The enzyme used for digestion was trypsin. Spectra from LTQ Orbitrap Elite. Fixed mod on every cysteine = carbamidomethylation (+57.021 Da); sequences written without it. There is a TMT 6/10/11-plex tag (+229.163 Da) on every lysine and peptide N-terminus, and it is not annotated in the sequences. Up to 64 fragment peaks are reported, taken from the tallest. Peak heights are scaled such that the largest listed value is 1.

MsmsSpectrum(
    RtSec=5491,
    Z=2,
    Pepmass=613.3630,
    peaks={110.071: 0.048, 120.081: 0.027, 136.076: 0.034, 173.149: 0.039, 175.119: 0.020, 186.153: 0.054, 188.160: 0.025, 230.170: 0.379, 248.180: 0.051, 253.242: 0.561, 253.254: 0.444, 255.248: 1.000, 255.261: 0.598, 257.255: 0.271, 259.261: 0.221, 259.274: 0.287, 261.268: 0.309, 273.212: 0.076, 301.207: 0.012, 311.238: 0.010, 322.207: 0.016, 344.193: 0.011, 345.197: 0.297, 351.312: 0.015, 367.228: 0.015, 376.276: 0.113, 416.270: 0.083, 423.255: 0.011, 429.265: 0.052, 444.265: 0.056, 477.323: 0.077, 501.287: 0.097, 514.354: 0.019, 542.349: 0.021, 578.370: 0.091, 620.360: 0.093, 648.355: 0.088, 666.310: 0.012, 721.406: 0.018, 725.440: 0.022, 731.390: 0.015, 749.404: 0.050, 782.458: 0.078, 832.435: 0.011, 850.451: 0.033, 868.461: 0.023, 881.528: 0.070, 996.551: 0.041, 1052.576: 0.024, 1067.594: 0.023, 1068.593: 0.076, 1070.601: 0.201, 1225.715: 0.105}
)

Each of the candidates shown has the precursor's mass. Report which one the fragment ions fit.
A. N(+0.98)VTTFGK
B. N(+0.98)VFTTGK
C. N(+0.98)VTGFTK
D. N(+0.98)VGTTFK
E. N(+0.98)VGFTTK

E
The number of matched b and y ions is 6 for A, 6 for B, 8 for C, 8 for D and 12 for E.

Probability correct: 0.99
Identified fragments:
376.276: y1
477.323: y2
578.370: y3
725.440: y4
782.458: y5
881.528: y6
345.197: b1
444.265: b2
501.287: b3
648.355: b4
749.404: b5
850.451: b6
731.390: b5-H2O
832.435: b6-H2O
416.270: a2
620.360: a4
721.406: a5
1225.715: parent
120.081: immonium F
230.170: whole tag